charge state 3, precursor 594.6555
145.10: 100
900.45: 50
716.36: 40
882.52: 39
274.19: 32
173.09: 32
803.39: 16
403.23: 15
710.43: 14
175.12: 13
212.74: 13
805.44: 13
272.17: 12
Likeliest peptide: TAPLRSQKPSPTDEVR
How sure: 0.90
Modifications: none
Chemical formula: C75H128N24O26
Calculated monoisotopic mass: 1780.9432 Da
Share of listed intensity explained: 94%
Bond coverage: 7 of 15
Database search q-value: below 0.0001
Fragment assignments: y1 (175.12); y2 (274.19); y3 (403.23); y6 (716.36); y7 (803.39); y8 (900.45); y14^2 (805.44); b2 (173.09); b8 (882.52); a2 (145.10); int PLRSQK (710.43)

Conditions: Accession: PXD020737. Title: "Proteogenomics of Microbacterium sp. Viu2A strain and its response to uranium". The sample was obtained from Microbacterium sp. Sample conditions: strain: Viu2A. Peptides were produced with trypsin as the protease. Instrument = Q Exactive HF.